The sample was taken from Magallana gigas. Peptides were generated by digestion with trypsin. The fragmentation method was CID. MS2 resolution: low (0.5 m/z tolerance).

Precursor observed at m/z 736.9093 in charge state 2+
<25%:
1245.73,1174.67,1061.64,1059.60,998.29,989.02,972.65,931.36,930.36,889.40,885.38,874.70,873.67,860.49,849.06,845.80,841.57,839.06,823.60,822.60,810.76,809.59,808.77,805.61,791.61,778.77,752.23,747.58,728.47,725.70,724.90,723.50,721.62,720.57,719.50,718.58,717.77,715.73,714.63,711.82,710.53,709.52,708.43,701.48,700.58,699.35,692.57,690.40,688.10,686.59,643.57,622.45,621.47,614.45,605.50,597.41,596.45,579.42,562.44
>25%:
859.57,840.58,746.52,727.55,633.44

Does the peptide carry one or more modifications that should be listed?
None to report.

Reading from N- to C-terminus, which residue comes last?
Arginine, written R.

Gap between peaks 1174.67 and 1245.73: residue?
The gap amounts to 71.06; the matching residue is alanine (A) at residue mass 71.04.

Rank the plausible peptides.
NLADSLIIPFDVR
Chance of being right: 0.99
Could also be: none

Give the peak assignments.
* 596.45 = b6-H2O
* 614.45 = b6
* 633.44 = y5
* 709.52 = b7-H2O
* 710.53 = b7-NH3
* 727.55 = b7
* 746.52 = y6
* 747.58 = y6 isotope
* 822.60 = b8-H2O
* 823.60 = b8-NH3
* 840.58 = b8
* 859.57 = y7
* 860.49 = y7 isotope
* 972.65 = y8
* 1174.67 = y10
* 1245.73 = y11

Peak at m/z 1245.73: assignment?
The identity of the m/z 1245.73 peak is y11: the last 11 residues (ADSLIIPFDVR), charge 1+.

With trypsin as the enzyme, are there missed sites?
Zero missed sites.